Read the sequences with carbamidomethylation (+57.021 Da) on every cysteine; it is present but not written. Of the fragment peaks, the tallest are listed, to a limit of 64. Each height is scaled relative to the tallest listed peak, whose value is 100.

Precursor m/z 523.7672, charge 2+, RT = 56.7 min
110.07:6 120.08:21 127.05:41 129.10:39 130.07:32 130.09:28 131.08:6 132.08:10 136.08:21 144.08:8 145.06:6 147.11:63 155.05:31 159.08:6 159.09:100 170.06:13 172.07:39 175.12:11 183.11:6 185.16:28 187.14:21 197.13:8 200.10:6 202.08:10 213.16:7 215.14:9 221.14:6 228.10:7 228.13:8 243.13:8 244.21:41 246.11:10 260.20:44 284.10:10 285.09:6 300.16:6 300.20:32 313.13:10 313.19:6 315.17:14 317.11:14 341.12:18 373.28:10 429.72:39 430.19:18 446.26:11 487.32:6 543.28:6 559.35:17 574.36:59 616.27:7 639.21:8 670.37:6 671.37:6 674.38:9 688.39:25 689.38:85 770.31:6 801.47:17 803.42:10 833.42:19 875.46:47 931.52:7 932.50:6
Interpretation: GNWDSNLLK [99%]
Modifications: none
Calculated mass: 1045.5193 Da
Share of listed intensity explained: 56%
Backbone bonds with an ion: 7 of 8
Species: Entamoeba histolytica
Measured neutral mass: 1045.520 Da
Stretches of unproven order: G1-N2
Annotation: {"y1 +K": 147.11, "y2 +L": 260.20, "y3 +L": 373.28, "y4 +N": 487.32, "y5 +S": 574.36, "y6 +D": 689.38, "y7 +W": 875.46, "b2 +GN": 172.07, "y1-18": 129.10, "y1-17": 130.09, "y6-18": 671.37, "y7-17^2": 429.72, "b2-17": 155.05, "b3-17": 341.12, "b7-17": 770.31, "a2": 144.08, "internal SN": 202.08, "internal NL": 228.13, "internal SNL": 315.17, "internal DSN": 317.11, "internal DSNL": 430.19, "Imm-W": 159.09}
Likely co-fragmented peptide: SGTLEIGELK, charge 2, m/z 523.79; its peaks: b2 145.06, b3 246.11, y4 446.26, y5 559.35, y6 688.39, y7 801.47

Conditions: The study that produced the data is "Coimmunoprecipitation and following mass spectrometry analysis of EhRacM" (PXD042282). The sample originates from Entamoeba histolytica HM-1:IMSS. Conditions of this sample: strain: HM-1:IMSS; material: trophozoites; genotype: empty vector (pEhEx-HA mock); treatment: DSP crosslinking; medium: BIS medium; extract: anti-HA co-immunoprecipitation eluate. The proteins had been digested by trypsin. The peptides were measured on Orbitrap Fusion Lumos.